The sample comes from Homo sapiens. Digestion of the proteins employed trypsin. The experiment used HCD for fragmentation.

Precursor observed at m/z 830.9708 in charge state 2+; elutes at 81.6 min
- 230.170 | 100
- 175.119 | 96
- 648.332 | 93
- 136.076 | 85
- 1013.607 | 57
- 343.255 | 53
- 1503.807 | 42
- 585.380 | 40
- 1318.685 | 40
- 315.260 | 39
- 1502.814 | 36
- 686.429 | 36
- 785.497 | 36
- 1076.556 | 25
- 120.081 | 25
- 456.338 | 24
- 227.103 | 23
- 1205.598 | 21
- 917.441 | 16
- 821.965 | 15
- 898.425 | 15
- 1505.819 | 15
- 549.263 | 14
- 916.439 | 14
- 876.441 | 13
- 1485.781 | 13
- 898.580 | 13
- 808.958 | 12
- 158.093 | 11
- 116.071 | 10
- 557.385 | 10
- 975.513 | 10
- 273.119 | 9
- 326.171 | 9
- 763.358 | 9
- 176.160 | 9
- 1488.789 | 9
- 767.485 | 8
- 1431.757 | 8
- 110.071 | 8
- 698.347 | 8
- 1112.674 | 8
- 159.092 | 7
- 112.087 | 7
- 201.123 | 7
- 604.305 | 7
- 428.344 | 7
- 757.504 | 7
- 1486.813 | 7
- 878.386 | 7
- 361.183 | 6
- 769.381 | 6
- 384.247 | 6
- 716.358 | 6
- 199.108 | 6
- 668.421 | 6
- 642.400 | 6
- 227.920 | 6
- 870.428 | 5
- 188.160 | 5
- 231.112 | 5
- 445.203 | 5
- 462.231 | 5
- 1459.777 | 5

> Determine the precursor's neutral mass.
It is 1659.927 Da, since (m/z − 1.00728) × 2 gives that value.

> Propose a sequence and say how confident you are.
[TMT6plex]-LLETVIDVSTADR 0.99

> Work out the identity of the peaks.
immonium R-NH3	112.087
y1-NH3	158.093
y1	175.119
int TV	201.123
cleaved tag	230.170
y2-NH3	273.119
a1	315.260
b1	343.255
y3	361.183
a2	428.344
y4-NH3	445.203
b2	456.338
y4	462.231
y5	549.263
a3	557.385
b3	585.380
y6	648.332
b4-H2O	668.421
b4	686.429
a5	757.504
y7	763.358
b5-H2O	767.485
b5	785.497
p-H2O²⁺	821.965
y8	876.441
b6	898.580
y9	975.513
b7	1013.607
y10	1076.556
b8	1112.674
y11	1205.598
y12	1318.685
b12	1486.813

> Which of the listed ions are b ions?
b1, b2, b3, b4, b5, b6, b7, b8 and b12.

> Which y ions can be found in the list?
y1, y3, y4, y5, y6, y7, y8, y9, y10, y11 and y12.

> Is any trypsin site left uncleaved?
Zero.